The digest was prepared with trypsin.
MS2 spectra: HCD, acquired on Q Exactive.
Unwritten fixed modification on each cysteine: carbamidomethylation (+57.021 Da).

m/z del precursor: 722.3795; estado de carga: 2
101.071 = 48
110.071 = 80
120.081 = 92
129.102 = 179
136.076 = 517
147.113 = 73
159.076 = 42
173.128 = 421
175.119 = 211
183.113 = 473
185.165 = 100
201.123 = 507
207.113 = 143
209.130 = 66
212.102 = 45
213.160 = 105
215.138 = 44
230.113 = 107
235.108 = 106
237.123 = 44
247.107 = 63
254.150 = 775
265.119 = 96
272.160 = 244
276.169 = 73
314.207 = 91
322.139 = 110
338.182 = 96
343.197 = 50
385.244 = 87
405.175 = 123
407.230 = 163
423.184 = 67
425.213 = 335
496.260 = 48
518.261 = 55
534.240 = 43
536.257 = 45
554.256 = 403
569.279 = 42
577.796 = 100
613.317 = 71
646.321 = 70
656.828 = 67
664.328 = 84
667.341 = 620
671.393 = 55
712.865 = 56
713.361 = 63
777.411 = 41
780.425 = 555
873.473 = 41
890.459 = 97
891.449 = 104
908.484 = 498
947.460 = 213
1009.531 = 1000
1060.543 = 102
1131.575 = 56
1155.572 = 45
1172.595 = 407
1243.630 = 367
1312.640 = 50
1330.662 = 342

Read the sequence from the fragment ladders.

The precursor at m/z 722.3795 with charge 2+ has a neutral mass of 1442.744 Da.

The y ladder begins at 19.018 (water plus a proton) and is read from the C-terminus:
y1 175.119: +156.101 = R
y2 338.182: +163.063 = Y
y3 425.213: +87.031 = S
y4 554.256: +129.043 = E
y5 667.341: +113.085 = L/I
y6 780.425: +113.084 = L/I
y7 908.484: +128.059 = Q
y8 1009.531: +101.047 = T
y9 1172.595: +163.064 = Y
y10 1243.630: +71.035 = A
y11 1330.662: +87.032 = S
What remains between the final y ion and the whole peptide (MH+)? 113.09 = L/I

With a proton (1.007) as the starting point, the b ladder from the N-terminus reads:
b2 201.123: +200.116 = possibly L/I + S, or T + V (order not shown)
b3 272.160: +71.037 = A
b(n) 664.328: +392.168 = a gap (residues unknown)
b(n) 777.411: +113.083 = L/I

The matching peptide is ISAYTQLLESYR; 1442.741 Da is its calculated mass. Telling L from I takes more than these masses.

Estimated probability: 99%
Ions assigned: 101.071 Q immonium, 136.076 Y immonium, 159.076 internal-SA, 173.128 a2, 175.119 y1, 183.113 b2-18, 201.123 b2, 207.113 internal-AY-28, 212.102 internal-TQ-18, 230.113 internal-TQ, 235.108 internal-AY, 237.123 internal-YT-28, 247.107 internal-YT-18, 254.150 b3-18, 265.119 internal-YT, 272.160 b3, 322.139 internal-SAY, 338.182 y2, 343.197 internal-TQL, 423.184 internal-SAYT, 425.213 y3, 496.260 y8-18^2+, 518.261 b5-18, 554.256 y4, 577.796 y9-18^2+, 613.317 y10-18^2+, 646.321 b6-18, 656.828 y11-18^2+, 664.328 b6, 667.341 y5, 777.411 b7, 780.425 y6, 873.473 b8-17, 891.449 y7-17, 908.484 y7, 1009.531 y8, 1155.572 y9-17, 1172.595 y9, 1243.630 y10, 1330.662 y11